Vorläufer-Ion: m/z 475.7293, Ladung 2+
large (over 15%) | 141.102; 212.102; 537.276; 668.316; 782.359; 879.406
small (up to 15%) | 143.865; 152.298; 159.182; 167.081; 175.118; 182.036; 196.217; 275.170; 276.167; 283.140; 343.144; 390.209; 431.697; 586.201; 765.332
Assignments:
| m/z | ion |
|---|---|
| 175.118 | y1 |
| 276.167 | y2 |
| 390.209 | y3 |
| 537.276 | y4 |
| 668.316 | y5 |
| 782.359 | y6 |
| 879.406 | y7 |
| 283.140 | b3 |
| 765.332 | y6-NH3 |
| 431.697 | y7-NH3++ |
| 141.102 | a2 |
| 212.102 | PN internal |
| 343.144 | PNM internal |
Peptide call: APNMFNTR (99%)
Modifications: none
Formula: C40H63N13O12S
Precursor mass error: +0.1 ppm
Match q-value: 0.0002
From protein: Small ribosomal subunit protein eS1 (rps-3A, P48154)

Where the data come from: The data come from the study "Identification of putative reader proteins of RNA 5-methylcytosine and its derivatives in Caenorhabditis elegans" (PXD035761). Material from Caenorhabditis elegans was analysed. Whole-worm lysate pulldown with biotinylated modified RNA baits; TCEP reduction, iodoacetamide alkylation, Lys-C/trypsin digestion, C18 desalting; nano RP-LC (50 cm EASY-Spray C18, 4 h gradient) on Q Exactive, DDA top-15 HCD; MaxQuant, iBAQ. The sample: material: whole worm lysate, RNA bait pulldown; time: gravid adult; medium: NGM plates with E. coli HB101. Enzyme used for proteolysis: trypsin. The instrument used was Q Exactive. These are deconvoluted peaks, so an ion of higher charge, the precursor included, can appear at its 1+ m/z.